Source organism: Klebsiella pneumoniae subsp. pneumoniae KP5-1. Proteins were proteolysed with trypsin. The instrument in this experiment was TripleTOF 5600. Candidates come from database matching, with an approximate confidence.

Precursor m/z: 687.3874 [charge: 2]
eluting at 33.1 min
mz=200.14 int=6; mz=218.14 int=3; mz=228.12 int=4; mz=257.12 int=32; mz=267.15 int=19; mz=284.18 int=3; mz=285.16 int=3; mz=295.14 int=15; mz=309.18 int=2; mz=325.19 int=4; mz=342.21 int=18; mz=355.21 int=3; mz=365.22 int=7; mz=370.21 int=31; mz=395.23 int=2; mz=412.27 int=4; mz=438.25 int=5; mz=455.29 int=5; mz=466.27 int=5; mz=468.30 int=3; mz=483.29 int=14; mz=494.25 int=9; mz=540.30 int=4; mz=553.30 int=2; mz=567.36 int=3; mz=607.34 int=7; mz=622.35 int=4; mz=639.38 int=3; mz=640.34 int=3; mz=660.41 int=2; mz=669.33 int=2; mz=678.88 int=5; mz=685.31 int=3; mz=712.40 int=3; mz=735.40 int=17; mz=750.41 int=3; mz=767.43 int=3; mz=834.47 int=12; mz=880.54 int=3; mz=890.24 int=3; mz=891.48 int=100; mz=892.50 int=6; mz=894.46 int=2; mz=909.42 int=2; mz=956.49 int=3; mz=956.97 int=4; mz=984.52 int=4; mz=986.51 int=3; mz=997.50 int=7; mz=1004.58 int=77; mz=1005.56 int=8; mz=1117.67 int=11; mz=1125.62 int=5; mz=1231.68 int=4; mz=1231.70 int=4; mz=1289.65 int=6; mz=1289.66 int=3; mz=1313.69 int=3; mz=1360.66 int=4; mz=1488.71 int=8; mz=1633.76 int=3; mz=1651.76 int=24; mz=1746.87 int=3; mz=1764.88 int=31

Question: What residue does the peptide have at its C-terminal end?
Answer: It is lysine (K).

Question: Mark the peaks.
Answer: 200.14 (y2-18); 218.14 (y2); 257.12 (b3); 342.21 (a4); 365.22 (y3); 370.21 (b4); 455.29 (a5); 466.27 (b5-17); 483.29 (b5); 494.25 (y4); 540.30 (b6); 607.34 (y5); 622.35 (b7-17); 639.38 (b7); 678.88 (p-17^2); 735.40 (y6); 750.41 (b8-17); 767.43 (b8); 834.47 (y7); 880.54 (b9); 891.48 (y8); 892.50 (y8+i); 1004.58 (y9); 1117.67 (y10); 1231.70 (y11)

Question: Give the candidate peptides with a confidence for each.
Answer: AANIIGVQIEFAK
P(correct): 0.99

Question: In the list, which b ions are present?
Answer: b3, b4, b5, b6, b7, b8 and b9.